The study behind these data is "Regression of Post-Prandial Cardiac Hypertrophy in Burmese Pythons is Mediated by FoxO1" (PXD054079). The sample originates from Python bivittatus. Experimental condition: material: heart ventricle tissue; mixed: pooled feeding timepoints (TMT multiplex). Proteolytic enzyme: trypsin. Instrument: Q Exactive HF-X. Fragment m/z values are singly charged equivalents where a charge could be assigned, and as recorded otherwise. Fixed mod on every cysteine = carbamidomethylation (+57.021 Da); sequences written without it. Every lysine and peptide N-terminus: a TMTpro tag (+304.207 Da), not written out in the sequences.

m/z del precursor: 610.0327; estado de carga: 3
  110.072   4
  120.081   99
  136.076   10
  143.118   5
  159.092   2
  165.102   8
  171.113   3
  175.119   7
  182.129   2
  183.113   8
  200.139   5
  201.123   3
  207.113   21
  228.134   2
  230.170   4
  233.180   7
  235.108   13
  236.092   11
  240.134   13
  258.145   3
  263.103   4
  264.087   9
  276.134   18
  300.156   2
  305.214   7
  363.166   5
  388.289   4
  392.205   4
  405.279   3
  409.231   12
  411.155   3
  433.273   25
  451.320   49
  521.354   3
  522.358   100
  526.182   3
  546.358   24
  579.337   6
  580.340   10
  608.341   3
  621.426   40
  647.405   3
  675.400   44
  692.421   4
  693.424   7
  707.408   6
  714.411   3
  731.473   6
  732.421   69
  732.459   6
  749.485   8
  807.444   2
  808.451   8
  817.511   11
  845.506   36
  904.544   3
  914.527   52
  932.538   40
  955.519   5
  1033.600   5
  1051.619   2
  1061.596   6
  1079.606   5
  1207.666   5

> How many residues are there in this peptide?
Its length is 11 residues.

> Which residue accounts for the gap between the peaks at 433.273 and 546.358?
Between the peaks lies a gap of 113.085, matching leucine or isoleucine (L/I), for which the residue mass is 113.084.

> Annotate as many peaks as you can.
y2 at 522.358, imm(F) at 120.081, b4 at 732.421, b6-H2O at 914.527, y1 at 451.320, b3 at 675.400, y3 at 621.426, b6 at 932.538, b5 at 845.506, b1 at 433.273, b2 at 546.358, int(SF-CO) at 207.113, int(FQ) at 276.134, int(GLS-H2O) at 240.134, int(SF) at 235.108, a5 at 817.511, y4 at 749.485, int(LS-H2O) at 183.113, intact tag at 305.214, y4-NH3 at 732.459, b7-H2O at 1061.596, y4-H2O at 731.473, int(GL-CO) at 143.118, int(QV-CO) at 200.139, b7 at 1079.606, int(SFQ) at 363.166, b8 at 1207.666, a6 at 904.544, b4-H2O at 714.411, int(GL) at 171.113, int(LS) at 201.123, int(GLS) at 258.145, a3 at 647.405, a1 at 405.279, int(LEG) at 300.156, int(QV) at 228.134

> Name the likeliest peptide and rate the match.
QLEGLSFQVAK, secure

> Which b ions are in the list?
b1, b2, b3, b4, b5, b6, b7 and b8.